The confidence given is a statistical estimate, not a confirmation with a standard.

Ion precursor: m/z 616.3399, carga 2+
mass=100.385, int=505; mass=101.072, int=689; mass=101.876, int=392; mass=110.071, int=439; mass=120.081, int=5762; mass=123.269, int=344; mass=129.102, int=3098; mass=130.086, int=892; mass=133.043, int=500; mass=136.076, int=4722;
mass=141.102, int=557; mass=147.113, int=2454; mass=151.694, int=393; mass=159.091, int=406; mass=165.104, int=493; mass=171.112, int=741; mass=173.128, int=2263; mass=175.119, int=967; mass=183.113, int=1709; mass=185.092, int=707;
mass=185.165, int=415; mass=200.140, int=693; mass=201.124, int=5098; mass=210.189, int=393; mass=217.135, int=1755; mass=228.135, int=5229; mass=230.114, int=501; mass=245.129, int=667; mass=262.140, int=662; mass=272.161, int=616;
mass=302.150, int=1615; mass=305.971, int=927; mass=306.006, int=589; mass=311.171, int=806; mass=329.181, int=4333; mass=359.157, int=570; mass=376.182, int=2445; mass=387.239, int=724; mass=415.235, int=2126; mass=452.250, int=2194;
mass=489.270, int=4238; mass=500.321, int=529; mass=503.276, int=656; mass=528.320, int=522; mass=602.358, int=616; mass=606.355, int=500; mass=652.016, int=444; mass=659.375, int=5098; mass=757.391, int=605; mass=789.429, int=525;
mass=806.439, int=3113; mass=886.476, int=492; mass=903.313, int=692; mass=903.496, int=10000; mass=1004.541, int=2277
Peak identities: y1 at 147.113, y2 at 262.140, y3 at 376.182, y4 at 489.270, y5 at 602.358, y6 at 659.375, y7 at 806.439, y8 at 903.496, y8++ at 452.250, y9 at 1004.541, b3 at 228.135, b4 at 329.181, y1-H2O at 129.102, y1-NH3 at 130.086, y3-NH3 at 359.157, y8-NH3 at 886.476, b4-H2O at 311.171, a2 at 101.072, a3 at 200.140, int. AV at 171.112, int. VT-CO at 173.128, int. VT-H2O at 183.113, int. VT at 201.124, int. PF-CO at 217.135, int. PF at 245.129, int. AVT at 272.161, int. PFG at 302.150, int. PFGI at 415.235, int. PFGIL at 528.320, immonium F at 120.081
Ranked matches: {"GAVTPFGILNDK": "very high, 99%"}
PTMs: none; Error: +3.6 ppm; Matched intensity: 80%; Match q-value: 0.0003; Source protein: Oligonucleotide binding regulator (CD630_18930, Q187K6); Organism: Clostridioides difficile; Measured neutral mass: 1230.665 Da

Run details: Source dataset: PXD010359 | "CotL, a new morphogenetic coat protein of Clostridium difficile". Sample source (organism): Clostridioides difficile 630. Conditions of this sample: strain: 630; material: spores; extract: total spore proteins, urea 8 M. The peptides result from digestion with trypsin. Instrument: Q Exactive HF, HCD.